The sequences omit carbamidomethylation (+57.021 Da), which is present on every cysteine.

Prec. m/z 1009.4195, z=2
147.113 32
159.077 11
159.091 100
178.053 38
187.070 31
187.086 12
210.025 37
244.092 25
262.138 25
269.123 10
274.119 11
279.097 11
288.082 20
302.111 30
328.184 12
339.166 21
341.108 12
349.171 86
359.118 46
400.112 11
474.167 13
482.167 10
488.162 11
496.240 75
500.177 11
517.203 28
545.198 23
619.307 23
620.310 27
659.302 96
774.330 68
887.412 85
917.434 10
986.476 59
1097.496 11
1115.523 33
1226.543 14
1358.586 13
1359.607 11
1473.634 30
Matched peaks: 147.11 y1 +K, 262.14 y2 +D, 349.17 y3 +S, 496.24 y4 +F, 659.30 y5 +Y, 774.33 y6 +D, 887.41 y7 +L, 986.48 y8 +V, 1115.52 y9 +E, 1473.63 y12 +DDQ, 187.07 b2 +AD, 244.09 b3 +G, 359.12 b4 +D, 545.20 b5 +W, 341.11 b4-H2O, 159.08 a2, 517.20 a5, 274.12 internal-DW-CO, 279.10 internal-DY, 288.08 internal-DGD, 302.11 internal-DW, 328.18 internal-VLD, 488.16 internal-DDQE, 159.09 immonium W
Peptide: ADGDWDDQEVLDYFSDK [99%]
Mods: none | Error: +1.0 ppm | Intensity explained: 78% | Backbone bonds with an ion: 13 of 16 | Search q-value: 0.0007 | From protein: Bcl-2-associated transcription factor 1 (Bclaf1, Q8K019) | Residues: 369-385 | Protein's organism: Mus musculus | Order taken from the database: A1-D2, D6-Q8

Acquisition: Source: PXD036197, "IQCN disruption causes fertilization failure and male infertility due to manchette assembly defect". This sample is of Mus musculus origin. Conditions of this sample: strain: C57BL/6J; material: testis; time: 8 weeks of age; extract: calmodulin immunoprecipitation eluate. enzyme=trypsin. Recorded on Q Exactive HF. Where isotope peaks gave a fragment's charge, it was converted to its singly charged m/z.